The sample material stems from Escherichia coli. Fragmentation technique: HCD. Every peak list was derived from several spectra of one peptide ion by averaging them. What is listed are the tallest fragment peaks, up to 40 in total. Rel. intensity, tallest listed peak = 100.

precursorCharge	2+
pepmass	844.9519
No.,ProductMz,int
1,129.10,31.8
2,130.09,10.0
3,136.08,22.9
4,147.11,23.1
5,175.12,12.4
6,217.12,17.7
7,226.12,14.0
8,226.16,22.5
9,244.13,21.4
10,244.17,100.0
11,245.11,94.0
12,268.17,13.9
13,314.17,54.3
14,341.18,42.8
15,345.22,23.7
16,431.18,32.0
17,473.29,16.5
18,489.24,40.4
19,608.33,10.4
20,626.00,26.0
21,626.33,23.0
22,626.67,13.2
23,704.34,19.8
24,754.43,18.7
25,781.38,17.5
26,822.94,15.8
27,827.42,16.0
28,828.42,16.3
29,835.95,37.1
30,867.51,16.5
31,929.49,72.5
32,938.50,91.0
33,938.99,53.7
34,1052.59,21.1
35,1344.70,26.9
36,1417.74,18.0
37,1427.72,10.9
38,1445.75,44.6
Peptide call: AALRDAGVLANYETPK
Match confidence: highly likely
Formula: C74H121N21O24
Calculated mass: 1687.8893 Da
Species: Escherichia coli
Assigned peaks: 129.10 is y1-H2O; 130.09 is y1-NH3; 136.08 is imm. Y; 147.11 is y1; 226.16 is y2-H2O; 244.17 is y2; 345.22 is y3; 608.33 is b12 2+; 754.43 is b8; 835.95 is precursor-H2O 2+; 867.51 is b9; 1052.59 is b11; 1344.70 is b13; 1417.74 is a14; 1427.72 is b14-H2O; 1445.75 is b14